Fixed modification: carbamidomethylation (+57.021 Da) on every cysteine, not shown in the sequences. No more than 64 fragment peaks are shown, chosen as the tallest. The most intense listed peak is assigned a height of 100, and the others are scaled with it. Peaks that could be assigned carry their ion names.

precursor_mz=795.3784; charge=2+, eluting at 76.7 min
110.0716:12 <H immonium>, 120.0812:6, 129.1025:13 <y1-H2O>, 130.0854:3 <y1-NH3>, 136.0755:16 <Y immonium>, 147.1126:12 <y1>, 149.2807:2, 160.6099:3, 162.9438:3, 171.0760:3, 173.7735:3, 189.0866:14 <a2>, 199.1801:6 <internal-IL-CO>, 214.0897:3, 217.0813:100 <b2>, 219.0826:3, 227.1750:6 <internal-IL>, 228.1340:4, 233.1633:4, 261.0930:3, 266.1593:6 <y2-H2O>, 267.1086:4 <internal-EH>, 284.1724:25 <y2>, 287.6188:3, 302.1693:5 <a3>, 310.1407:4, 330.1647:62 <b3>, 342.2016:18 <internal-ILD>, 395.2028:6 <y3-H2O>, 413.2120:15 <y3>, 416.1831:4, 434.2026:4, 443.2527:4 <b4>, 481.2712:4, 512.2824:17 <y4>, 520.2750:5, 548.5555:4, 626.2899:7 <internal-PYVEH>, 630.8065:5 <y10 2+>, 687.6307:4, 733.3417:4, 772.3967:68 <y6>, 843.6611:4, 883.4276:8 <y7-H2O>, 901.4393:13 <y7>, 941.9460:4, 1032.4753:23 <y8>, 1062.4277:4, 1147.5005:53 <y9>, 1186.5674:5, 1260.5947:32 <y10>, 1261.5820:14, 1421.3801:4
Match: SEILDMEPYVEHK
Confidence: 0.99
Mods: none
Formula: C70H108N16O24S
Share of listed intensity explained: 84%
From protein: Ubiquitin carboxyl-terminal hydrolase 48 (USP48, Q86UV5)
Protein positions: 318-330
Species: Homo sapiens
Neutral mass: 1588.742 Da
Order not fixed by the main ion series: S1-E2, P8-Y9

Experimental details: organism=Homo sapiens. The sample: strain: K562; treatment: none (nuclear proteome); extract: nuclear extract, FASP digest; method: label-free, SAX fractionation; fraction: SAX pH 4. The experiment used HCD for fragmentation.